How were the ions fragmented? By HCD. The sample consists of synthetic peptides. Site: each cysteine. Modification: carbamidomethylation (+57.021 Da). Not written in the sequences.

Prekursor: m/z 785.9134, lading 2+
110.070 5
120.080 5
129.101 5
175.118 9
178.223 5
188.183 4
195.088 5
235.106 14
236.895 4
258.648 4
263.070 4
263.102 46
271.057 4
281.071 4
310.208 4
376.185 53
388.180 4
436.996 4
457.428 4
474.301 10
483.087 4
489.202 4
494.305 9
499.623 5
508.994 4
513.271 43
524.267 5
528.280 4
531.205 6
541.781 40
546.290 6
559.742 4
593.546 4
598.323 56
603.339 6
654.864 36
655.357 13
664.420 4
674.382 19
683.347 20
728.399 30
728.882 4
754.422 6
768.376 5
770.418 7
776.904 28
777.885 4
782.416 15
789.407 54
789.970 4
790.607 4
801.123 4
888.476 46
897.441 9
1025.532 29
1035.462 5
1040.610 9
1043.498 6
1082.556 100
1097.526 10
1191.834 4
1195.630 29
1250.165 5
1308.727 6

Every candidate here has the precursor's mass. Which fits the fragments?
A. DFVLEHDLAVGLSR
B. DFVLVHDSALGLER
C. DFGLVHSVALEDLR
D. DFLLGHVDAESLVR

(D)
Count of matched b and y ions: 5 for A, 5 for B, 5 for C and 22 for D.

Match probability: 99%
Labelled peaks: [(110.07, "H immonium"), (120.08, "F immonium"), (175.12, "y1+"), (195.09, "internal GH"), (235.11, "a2+"), (263.10, "b2+"), (376.19, "b3+"), (474.30, "y4+"), (513.27, "y9++"), (528.28, "b5-H2O+"), (541.78, "y10++"), (546.29, "b5+"), (598.32, "y11++"), (603.34, "y5+"), (654.86, "y12++"), (655.36, "a6+"), (674.38, "y6+"), (683.35, "b6+"), (728.40, "y13++"), (754.42, "a7+"), (776.90, "p-H2O++"), (782.42, "b7+"), (789.41, "y7+"), (888.48, "y8+"), (897.44, "b8+"), (1025.53, "y9+"), (1082.56, "y10+"), (1097.53, "b10+"), (1195.63, "y11+"), (1308.73, "y12+")]